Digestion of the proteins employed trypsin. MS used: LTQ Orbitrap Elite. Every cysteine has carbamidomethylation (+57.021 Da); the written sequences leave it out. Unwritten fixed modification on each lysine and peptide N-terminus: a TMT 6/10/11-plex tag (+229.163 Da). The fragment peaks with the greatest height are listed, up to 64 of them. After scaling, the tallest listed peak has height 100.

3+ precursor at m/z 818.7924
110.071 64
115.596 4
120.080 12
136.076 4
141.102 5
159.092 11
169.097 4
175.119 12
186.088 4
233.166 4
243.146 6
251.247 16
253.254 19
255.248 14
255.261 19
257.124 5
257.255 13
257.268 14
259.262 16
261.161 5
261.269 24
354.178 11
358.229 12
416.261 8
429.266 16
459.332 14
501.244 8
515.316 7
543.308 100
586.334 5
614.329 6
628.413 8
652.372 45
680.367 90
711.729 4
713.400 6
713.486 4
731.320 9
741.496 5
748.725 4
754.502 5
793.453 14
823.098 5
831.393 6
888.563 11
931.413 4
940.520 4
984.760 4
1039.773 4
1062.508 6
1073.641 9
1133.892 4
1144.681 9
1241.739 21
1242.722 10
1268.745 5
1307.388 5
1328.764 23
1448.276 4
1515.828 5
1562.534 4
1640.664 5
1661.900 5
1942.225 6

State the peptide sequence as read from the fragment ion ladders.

The precursor at m/z 818.7924, charge 3+, has a neutral mass of 2453.355 Da.

y-ion series, C-terminus onward, starting at 19.018 (water plus a proton):
y1 175.119: +156.101 = R
y(n) 416.261: +241.142 = a mass that would fit L/I + Q
y(n) 628.413: +212.152 = a mass that would fit L/I + V
y(n) 741.496: +113.083 = L/I
y(n) 888.563: +147.067 = F
y(n) 1073.641: +185.078 = a mass that would fit A + N, or G + Q
y(n) 1144.681: +71.040 = A
y(n) 1241.739: +97.058 = P
y(n) 1328.764: +87.025 = S
y(n) 1661.900: +333.136 = a mass that would fit F + W
Delta mass, final y ion to intact peptide (MH+): 792.46 = a gap (residues unknown)

b ladder from the N-terminus, baseline proton = 1.007:
b1 358.229: +357.222 = Q with the terminal +229.16
b2 429.266: +71.037 = A
b3 543.308: +114.042 = N
b4 680.367: +137.059 = H
b5 793.453: +113.086 = L/I
b6 940.520: +147.067 = F

The complement of y 1328.764 lies 186.09 from b 940.520: W

The steps fix QANHLFWSPA{185.078}FL{212.152}{241.142}R, where a mass stands for residues that they leave open. Read L as L or I.

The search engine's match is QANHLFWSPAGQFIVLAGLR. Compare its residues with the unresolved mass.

185.078 = GQ (calculated 185.080)
212.152 = VL (calculated 212.152)
241.142 = AGL (calculated 241.143)
Whole peptide: calculated 2453.353 Da, measured 2453.355.

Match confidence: high
Ions assigned:
ion	m/z
y1	175.119
y4	416.261
y6	628.413
y7	741.496
y8	888.563
y10	1073.641
y11	1144.681
y12	1241.739
y13	1328.764
y15	1661.900
b1	358.229
b2	429.266
b3	543.308
b4	680.367
b5	793.453
b6	940.520
a3	515.316
a4	652.372
internal PA-CO	141.102
internal PA	169.097
internal AN	186.088
internal LF-CO	233.166
internal AGQ	257.124
internal LF	261.161
internal PAGQ	354.178
internal PAGQF	501.244
internal PAGQFI	614.329
imm H	110.071
imm F	120.080
imm W	159.092